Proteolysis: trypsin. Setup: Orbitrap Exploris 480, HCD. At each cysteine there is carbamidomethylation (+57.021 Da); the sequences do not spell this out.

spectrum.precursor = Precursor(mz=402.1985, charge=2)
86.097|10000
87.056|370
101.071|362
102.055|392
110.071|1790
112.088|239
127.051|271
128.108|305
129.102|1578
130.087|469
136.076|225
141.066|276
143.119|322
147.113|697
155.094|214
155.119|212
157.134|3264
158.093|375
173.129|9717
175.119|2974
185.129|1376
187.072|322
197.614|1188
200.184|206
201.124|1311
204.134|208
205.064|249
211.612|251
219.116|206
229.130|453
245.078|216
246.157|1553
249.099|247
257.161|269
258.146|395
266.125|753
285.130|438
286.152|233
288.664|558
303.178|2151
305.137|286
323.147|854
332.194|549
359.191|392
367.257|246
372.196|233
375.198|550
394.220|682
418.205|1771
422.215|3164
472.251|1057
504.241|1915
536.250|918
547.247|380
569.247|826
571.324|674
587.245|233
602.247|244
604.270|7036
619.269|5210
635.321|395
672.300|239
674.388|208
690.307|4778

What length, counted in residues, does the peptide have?
The peptide is 7 residues long.

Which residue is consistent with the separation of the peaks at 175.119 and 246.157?
The match is alanine (A): gap 71.038, residue mass 71.037.

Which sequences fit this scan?
LADEEAR, 99%

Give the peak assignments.
immonium L/I 86.10, immonium E 102.06, immonium R-NH3 112.09, a2+ 157.13, y1-NH3+ 158.09, y1+ 175.12, b2+ 185.13, int AD 187.07, y2-NH3+ 229.13, int DE 245.08, y2+ 246.16, y3+ 375.20, y4+ 504.24, y5-NH3+ 602.25, y5+ 619.27, y6-H2O+ 672.30, y6+ 690.31

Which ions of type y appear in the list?
y1, y2, y3, y4, y5 and y6.

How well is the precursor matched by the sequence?
Calculated m/z 402.1983 implies an error of +0.4 ppm.